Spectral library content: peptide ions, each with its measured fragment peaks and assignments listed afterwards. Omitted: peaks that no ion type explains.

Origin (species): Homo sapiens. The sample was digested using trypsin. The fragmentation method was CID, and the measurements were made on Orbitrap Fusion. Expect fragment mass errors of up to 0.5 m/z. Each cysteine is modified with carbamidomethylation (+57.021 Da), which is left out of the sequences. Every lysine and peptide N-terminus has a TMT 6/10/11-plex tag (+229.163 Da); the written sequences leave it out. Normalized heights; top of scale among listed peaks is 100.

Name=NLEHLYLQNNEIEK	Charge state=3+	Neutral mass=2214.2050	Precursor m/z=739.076
|m/z|intensidade (%)|atribuição|
|---:|---:|---:|
|362.3|51|b4++|
|376.3|45|y1|
|418.9|65|b5++|
|500.4|90|b6++|
|505.3|100|y2|
|506.3|23|y2 isotope|
|557.0|77|b7++|
|586.3|21|b3|
|608.9|17|y8++|
|618.4|80|y3|
|619.4|29|y3 isotope|
|620.7|58|b8++|
|677.7|38|b9++|
|690.6|11|y9++|
|723.4|32|b4|
|729.4|14|y4-H2O|
|730.4|21|y4-NH3|
|747.4|30|y4|
|748.4|12|y4 isotope|
|799.3|54|b11++|
|836.4|32|b5|
|837.5|18|b5 isotope|
|856.2|81|b12++|
|861.5|34|y5|
|862.4|19|y5 isotope|
|920.8|46|b13++|
|958.5|14|y6-NH3|
|975.4|46|y6|
|976.5|29|y6 isotope|
|999.5|22|b6|
|1086.5|13|y7-NH3|
|1087.6|11|y7-NH3 isotope|
|1103.5|19|y7|
|1112.5|19|b7|
|1216.6|16|y8|
|1217.7|14|y8 isotope|
Conf.: near certain, 99%

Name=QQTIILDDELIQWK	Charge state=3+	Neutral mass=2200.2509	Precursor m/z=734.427
|m/z|intensidade (%)|atribuição|
|---:|---:|---:|
|345.8|2|y3++|
|376.3|49|y1|
|377.2|9|y1 isotope|
|544.4|9|y2-H2O|
|562.3|62|y2|
|563.3|21|y2 isotope|
|643.6|37|b9++|
|673.4|4|y3-NH3|
|690.4|31|y3|
|691.4|17|y3 isotope|
|699.7|38|b10++|
|700.4|62|b4|
|701.5|6|b4 isotope|
|756.7|100|b11++|
|803.4|11|y4|
|804.4|5|y4 isotope|
|813.4|10|b5|
|814.4|5|b5 isotope|
|913.8|85|b13++|
|914.4|21|y13-NH3++|
|926.6|5|b6|
|927.6|4|b6 isotope|
|1041.6|3|b7|
|1285.6|5|b9|
|1398.7|3|b10|
|1511.8|3|b11|
Conf.: near certain, 99%